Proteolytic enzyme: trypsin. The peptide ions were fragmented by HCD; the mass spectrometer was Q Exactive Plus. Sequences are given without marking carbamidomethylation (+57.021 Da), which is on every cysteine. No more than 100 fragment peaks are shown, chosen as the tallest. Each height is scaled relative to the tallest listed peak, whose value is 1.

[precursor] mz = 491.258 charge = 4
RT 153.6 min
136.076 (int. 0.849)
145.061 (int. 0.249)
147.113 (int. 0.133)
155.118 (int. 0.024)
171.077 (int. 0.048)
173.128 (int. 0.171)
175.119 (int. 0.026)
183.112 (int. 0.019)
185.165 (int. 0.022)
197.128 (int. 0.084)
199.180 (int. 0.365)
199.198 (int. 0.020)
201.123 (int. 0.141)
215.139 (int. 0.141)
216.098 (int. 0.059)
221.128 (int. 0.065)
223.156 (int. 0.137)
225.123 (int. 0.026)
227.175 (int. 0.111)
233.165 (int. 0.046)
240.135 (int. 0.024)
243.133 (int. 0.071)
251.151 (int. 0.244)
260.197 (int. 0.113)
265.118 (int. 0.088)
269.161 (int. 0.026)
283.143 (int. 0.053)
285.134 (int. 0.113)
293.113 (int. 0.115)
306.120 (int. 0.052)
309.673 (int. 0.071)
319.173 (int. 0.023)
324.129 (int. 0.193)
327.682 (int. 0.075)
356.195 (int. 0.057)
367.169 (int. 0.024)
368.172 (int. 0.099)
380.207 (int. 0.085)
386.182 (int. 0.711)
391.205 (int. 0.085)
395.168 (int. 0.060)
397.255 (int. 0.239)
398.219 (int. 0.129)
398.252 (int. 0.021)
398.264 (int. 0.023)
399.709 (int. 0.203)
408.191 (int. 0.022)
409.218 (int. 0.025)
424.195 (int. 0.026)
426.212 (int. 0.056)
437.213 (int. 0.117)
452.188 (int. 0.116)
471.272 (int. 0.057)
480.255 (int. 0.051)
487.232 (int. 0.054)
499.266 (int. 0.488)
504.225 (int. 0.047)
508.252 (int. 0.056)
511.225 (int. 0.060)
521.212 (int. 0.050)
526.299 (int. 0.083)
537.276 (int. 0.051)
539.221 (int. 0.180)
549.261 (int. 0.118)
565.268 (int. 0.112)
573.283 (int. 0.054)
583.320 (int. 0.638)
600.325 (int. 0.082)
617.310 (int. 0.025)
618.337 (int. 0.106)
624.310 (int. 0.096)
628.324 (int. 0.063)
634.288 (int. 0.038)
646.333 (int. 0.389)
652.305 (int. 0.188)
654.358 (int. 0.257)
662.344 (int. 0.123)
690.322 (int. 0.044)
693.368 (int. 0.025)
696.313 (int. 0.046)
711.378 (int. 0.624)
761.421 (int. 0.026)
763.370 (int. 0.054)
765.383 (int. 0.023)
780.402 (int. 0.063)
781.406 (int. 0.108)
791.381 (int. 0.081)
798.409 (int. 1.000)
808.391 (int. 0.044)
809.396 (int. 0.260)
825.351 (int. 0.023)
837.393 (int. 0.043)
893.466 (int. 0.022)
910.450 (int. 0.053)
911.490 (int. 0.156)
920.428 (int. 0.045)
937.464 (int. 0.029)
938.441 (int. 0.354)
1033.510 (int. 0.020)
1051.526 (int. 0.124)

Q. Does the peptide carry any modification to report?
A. Yes - deamidation on Q7.

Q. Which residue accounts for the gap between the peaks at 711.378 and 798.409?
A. The residue mass of serine (S) is 87.032, which matches the gap of 87.031.

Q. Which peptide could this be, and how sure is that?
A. {"TFHIFYQ(+0.98)LLSGAGEHLK": 0.99}

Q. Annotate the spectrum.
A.
ion	m/z
immonium Y	136.076
internal SG	145.061
y1+	147.113
internal LS-CO	173.128
internal LS-H2O	183.112
internal LL-CO	199.180
internal LS	201.123
internal Q(+0.98)L-CO	215.139
internal SGA	216.098
a2+	221.128
internal HI-CO	223.156
internal LL	227.175
internal Q(+0.98)L	243.133
internal HI	251.151
y2+	260.197
internal YQ(+0.98)-CO	265.118
internal FH	285.134
internal YQ(+0.98)	293.113
internal GEH-H2O	306.120
y6-NH3++	319.173
internal GEH	324.129
y6++	327.682
y7++	356.195
b3-H2O+	368.172
b3+	386.182
internal AGEH	395.168
y3+	397.255
internal FHI	398.219
y8++	399.709
internal GEHL	437.213
a4+	471.272
b4+	499.266
y4+	526.299
y5+	583.320
a5+	618.337
b5-H2O+	628.324
b5+	646.333
y6+	654.358
y7-H2O+	693.368
y7+	711.378
y8-H2O+	780.402
a6+	781.406
b6-H2O+	791.381
y8+	798.409
b6+	809.396
a7+	910.450
y9+	911.490
b7-H2O+	920.428
b7+	938.441
b8-H2O+	1033.510
b8+	1051.526

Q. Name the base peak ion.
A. Ion: y8+. m/z: 798.409. Corresponds to the last 8 residues (SGAGEHLK), charge 1+.

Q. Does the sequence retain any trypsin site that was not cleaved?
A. There are none.